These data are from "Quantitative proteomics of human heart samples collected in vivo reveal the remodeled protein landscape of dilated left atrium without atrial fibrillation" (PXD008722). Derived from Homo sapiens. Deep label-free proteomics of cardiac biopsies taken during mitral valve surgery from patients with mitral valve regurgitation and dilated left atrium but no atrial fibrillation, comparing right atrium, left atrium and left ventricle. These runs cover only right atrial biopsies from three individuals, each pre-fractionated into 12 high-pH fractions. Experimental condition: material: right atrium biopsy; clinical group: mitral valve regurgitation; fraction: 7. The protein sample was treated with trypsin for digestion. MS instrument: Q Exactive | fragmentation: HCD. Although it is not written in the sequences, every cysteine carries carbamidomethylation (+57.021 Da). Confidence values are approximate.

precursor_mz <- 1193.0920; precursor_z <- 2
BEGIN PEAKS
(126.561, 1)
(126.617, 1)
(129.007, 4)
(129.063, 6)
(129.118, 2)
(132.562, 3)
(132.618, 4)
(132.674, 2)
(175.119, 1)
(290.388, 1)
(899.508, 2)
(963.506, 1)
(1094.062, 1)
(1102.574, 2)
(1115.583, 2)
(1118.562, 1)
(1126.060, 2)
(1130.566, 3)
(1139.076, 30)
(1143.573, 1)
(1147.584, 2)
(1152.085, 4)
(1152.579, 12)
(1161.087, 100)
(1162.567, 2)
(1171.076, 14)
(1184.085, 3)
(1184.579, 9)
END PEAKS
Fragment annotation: y1 +R 175.12; y9 963.51; y19²⁺ 1094.06; y9-CH4SO 899.51; y10-NH3 1102.57; parent-CH4SO²⁺ 1161.09; parent-H2O²⁺ 1184.09; parent-NH3²⁺ 1184.58
Interpretation: TPLCGHCNNVIRGPFLVAM[Oxidation]GR
Conf.: 0.60
Other candidates: nothing close
Precursor neutral mass: 2384.169 Da